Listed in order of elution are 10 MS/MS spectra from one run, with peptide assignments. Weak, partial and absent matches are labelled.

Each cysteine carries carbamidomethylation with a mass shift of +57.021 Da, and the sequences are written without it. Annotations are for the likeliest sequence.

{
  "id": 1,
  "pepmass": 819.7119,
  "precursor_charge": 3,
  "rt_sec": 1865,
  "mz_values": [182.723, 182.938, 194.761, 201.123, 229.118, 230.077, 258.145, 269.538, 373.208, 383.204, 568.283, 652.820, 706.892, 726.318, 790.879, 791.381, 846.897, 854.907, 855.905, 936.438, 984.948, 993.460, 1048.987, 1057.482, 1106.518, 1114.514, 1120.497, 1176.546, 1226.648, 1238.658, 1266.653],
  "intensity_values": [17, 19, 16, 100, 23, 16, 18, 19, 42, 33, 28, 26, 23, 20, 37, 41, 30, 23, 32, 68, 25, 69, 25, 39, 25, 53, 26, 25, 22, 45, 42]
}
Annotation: 201.123 = a2, 229.118 = b2, 383.204 = y3-NH3, 652.820 = y10++, 790.879 = y12++, 791.381 = y12++ 13C, 854.907 = y13++, 936.438 = y14++, 984.948 = y15-NH3++, 993.460 = y15++, 1048.987 = y16-NH3++, 1057.482 = y16++, 1114.514 = y17++
Interpretation: DINQNYQFEYEDRNNLPQR at M+1
How sure: fairly confident, 90%

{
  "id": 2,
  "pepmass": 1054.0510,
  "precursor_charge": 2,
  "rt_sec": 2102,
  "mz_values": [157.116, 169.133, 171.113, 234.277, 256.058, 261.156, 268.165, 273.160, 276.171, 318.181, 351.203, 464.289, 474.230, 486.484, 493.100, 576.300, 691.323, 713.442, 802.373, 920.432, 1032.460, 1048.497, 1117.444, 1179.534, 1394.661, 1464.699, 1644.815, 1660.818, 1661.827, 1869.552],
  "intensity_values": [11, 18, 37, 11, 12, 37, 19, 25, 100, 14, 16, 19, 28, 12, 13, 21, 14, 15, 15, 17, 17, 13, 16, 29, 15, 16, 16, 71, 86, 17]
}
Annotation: 171.113 = b2, 261.156 = y2, 268.165 = int PVA, 276.171 = int FK, 318.181 = b3, 464.289 = b9++, 576.300 = y5, 691.323 = y6, 713.442 = b7, 920.432 = y8, 1048.497 = y9, 1179.534 = y10, 1464.699 = y13, 1660.818 = y15, 1661.827 = y15 13C
Interpretation: VAFKPVATIMQTQDSLDNK at M+1
How sure: confident, 99%

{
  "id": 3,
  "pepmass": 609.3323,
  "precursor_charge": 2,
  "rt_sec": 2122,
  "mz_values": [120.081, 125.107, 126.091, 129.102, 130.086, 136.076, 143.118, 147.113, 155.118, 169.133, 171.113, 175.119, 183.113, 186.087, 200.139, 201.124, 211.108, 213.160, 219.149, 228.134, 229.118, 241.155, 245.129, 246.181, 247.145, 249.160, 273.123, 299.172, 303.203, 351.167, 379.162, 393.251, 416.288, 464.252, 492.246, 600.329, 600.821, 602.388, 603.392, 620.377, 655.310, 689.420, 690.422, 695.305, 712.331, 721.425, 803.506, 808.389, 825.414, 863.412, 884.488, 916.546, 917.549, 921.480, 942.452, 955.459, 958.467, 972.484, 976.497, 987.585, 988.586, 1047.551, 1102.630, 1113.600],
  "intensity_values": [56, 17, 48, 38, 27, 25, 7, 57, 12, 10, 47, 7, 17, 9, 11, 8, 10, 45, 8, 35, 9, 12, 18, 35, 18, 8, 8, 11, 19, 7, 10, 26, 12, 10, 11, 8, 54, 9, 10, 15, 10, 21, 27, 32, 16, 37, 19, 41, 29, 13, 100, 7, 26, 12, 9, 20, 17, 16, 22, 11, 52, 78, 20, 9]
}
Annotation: 120.081 = imm(F), 129.102 = y1-H2O, 130.086 = y1-NH3, 136.076 = imm(Y), 143.118 = a1, 147.113 = y1, 171.113 = b1, 200.139 = int NI-CO, 219.149 = int FV-CO, 228.134 = int NI, 246.181 = y2, 247.145 = int FV, 379.162 = int YTN, 393.251 = y3, 492.246 = int YTNI, 600.329 = prec-H2O++, 600.821 = prec-NH3++, 620.377 = y5, 695.305 = b5-NH3, 712.331 = b5, 721.425 = y6, 808.389 = b6-NH3, 825.414 = b6, 884.488 = y7, 955.459 = b7-NH3, 972.484 = b7, 1047.551 = y8
Interpretation: [Acetyl]-KYYTNIFVK
How sure: fairly confident, 90%

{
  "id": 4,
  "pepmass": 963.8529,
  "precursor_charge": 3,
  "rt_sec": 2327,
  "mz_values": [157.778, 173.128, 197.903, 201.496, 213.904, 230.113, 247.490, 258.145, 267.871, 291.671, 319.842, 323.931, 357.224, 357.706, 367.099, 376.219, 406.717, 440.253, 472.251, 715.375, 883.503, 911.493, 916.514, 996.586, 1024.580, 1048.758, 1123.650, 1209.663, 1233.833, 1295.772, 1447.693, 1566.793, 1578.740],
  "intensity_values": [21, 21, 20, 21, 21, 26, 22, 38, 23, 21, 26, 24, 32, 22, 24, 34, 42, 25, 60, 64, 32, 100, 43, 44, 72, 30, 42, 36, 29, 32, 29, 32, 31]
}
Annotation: 173.128 = a2, 230.113 = int TQ, 258.145 = y2-NH3, 357.224 = b3, 376.219 = y3, 406.717 = b8++, 472.251 = b4, 715.375 = b7, 883.503 = a9, 911.493 = b9, 916.514 = y8, 996.586 = a10, 1024.580 = b10, 1123.650 = b11, 1209.663 = y11, 1566.793 = y15
Interpretation: SLRDSGVPVIVSIGGQN[Deamidated]GHVVLDNVTQK
How sure: fairly confident, 85%

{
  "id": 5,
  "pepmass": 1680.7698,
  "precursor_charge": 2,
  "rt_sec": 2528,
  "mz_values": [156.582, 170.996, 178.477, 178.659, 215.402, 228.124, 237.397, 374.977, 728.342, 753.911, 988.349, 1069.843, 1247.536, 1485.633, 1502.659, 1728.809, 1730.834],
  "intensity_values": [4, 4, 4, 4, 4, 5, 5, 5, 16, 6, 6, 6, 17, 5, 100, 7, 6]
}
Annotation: 728.342 = y6, 988.349 = b9-NH3, 1247.536 = y11, 1485.633 = y14-NH3, 1502.659 = y14, 1728.809 = y16
Interpretation: QSCGQNSNEGTAGVGAILIPGTPSGYDATSYMR at M+1
How sure: tentative, 60%

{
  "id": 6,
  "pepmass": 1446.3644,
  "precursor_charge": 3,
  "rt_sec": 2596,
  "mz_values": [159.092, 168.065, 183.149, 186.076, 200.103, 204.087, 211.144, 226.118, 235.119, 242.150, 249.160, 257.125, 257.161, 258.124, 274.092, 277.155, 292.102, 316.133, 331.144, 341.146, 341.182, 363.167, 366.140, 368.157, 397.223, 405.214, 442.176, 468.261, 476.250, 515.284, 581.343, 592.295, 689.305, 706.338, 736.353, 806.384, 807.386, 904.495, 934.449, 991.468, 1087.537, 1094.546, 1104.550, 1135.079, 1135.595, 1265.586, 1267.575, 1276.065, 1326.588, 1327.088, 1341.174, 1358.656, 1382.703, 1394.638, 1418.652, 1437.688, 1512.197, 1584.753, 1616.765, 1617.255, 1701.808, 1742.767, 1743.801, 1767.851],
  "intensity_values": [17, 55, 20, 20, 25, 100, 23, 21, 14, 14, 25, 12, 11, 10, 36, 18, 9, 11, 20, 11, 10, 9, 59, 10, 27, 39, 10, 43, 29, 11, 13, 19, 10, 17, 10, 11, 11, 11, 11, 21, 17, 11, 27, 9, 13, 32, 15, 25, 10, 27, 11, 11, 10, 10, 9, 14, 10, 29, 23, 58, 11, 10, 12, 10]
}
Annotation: 159.092 = imm(W), 249.160 = a2, 257.125 = int AQG, 257.161 = y2-H2O, 277.155 = b2, 316.133 = int PSM, 331.144 = int QAM, 341.146 = int NEP, 397.223 = int PIW, 405.214 = b3, 468.261 = int PIWA, 476.250 = b4, 581.343 = int PIWAI, 592.295 = y5, 689.305 = y6-NH3, 706.338 = y6, 806.384 = b7, 807.386 = b7 13C, 934.449 = b8, 991.468 = b9, 1104.550 = b10, 1265.586 = y11, 1276.065 = y22++, 1326.588 = y23++, 1327.088 = y23++ 13C, 1394.638 = y12, 1418.652 = y25++, 1584.753 = b28++, 1616.765 = y28++, 1617.255 = y28++ 13C, 1701.808 = y30++
Interpretation: YLQAMQAQGIPIWAITPQNEPENPHNEPSMLMNSTEQK at M+1
How sure: fairly confident, 90%

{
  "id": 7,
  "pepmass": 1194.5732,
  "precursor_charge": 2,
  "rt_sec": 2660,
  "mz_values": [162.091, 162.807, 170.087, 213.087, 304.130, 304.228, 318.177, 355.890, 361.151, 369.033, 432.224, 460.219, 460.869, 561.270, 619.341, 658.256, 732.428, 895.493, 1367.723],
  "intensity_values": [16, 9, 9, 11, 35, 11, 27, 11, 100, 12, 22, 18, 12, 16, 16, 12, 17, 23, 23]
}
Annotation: 213.087 = int PD, 304.130 = b3, 318.177 = y3, 361.151 = b4, 432.224 = a5, 460.219 = b5, 561.270 = b6, 619.341 = y6, 732.428 = y7, 895.493 = y8, 1367.723 = y12
Interpretation: [Delta:H(2)C(2)]-GGYGVTGNDSSPDFLYLSTIGNK
How sure: tentative, 40%

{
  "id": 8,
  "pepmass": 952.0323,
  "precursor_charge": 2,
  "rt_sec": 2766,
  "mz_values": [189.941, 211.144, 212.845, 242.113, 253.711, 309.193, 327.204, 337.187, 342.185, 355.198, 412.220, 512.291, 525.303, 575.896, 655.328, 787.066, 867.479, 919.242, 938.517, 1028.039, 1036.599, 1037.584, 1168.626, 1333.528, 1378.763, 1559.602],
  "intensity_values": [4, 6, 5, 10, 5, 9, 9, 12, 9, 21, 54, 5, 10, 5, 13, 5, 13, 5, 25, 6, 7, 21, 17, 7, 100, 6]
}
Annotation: 211.144 = int LP, 242.113 = b3, 327.204 = a4, 337.187 = b4-H2O, 342.185 = int PLM, 355.198 = b4, 412.220 = b5, 512.291 = int PLMVA, 525.303 = b6, 655.328 = y6, 867.479 = y8, 938.517 = y9, 1037.584 = y10, 1168.626 = y11, 1378.763 = y13
Interpretation: [Delta:H(2)C(2)]-AGSLGLPLMVAVIGGQTHR
How sure: fairly confident, 90%

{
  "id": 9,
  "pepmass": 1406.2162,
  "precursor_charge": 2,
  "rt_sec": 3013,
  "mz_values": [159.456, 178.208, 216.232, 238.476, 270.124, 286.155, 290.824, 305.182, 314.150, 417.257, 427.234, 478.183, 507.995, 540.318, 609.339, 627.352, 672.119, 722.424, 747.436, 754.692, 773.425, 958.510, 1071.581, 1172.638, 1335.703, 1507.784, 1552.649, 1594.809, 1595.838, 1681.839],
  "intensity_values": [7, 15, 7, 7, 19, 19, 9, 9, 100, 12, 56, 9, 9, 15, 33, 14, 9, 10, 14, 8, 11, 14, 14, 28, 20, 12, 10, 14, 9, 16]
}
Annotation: 286.155 = a2, 314.150 = b2, 417.257 = y3, 427.234 = b3, 540.318 = b4, 609.339 = b5-H2O, 627.352 = b5, 722.424 = b6-H2O, 773.425 = y6, 958.510 = y8, 1071.581 = y9, 1172.638 = y10, 1335.703 = y11, 1507.784 = y13, 1594.809 = y14, 1681.839 = y15
Interpretation: [Delta:H(2)C(2)]-TWILSIENFSSTAYTLNAENINKR
How sure: fairly confident, 90%

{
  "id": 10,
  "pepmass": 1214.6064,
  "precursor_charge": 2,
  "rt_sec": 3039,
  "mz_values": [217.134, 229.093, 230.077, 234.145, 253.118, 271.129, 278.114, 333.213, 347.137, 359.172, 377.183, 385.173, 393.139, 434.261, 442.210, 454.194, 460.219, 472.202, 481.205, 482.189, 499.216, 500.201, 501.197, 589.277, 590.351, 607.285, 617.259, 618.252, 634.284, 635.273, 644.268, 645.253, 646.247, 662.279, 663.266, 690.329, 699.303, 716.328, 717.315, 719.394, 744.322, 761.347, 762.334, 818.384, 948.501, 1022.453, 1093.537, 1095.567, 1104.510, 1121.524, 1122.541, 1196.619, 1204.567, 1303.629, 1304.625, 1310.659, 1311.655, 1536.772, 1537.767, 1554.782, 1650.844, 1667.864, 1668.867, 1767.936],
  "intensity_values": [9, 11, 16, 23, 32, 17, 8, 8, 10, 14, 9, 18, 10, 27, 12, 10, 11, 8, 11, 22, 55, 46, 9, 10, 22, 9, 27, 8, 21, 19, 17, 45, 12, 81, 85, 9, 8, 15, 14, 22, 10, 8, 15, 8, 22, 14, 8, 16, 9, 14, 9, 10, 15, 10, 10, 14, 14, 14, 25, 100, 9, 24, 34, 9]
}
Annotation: 229.093 = int NN, 230.077 = int DN, 234.145 = y2, 253.118 = b2-H2O, 271.129 = b2, 278.114 = int NY, 333.213 = y3, 359.172 = int PFN, 377.183 = int NYV, 385.173 = b3, 434.261 = y4, 460.219 = int PFNT, 481.205 = b4-H2O, 482.189 = b4-NH3, 499.216 = b4, 590.351 = y6, 607.285 = int PFNTF, 634.284 = a5, 644.268 = b5-H2O, 645.253 = b5-NH3, 662.279 = b5, 719.394 = y7, 744.322 = b6-NH3, 761.347 = b6, 948.501 = y9, 1095.567 = y10, 1196.619 = y11, 1310.659 = y12, 1311.655 = y12 13C, 1536.772 = y14-H2O, 1537.767 = y14-NH3, 1554.782 = y14, 1650.844 = y15-NH3, 1667.864 = y15, 1668.867 = y15 13C
Interpretation: [Acetyl]-LDNNYVLPFNTFTQEGVTVSK
How sure: tentative, 60%

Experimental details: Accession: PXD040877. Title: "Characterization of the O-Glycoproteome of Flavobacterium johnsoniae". Sample species: Flavobacterium johnsoniae UW101. Sample conditions: strain: UW101; extract: SDS-PAGE gel bands, trypsin digest. The digesting enzyme was trypsin. Recorded on Orbitrap Fusion Lumos.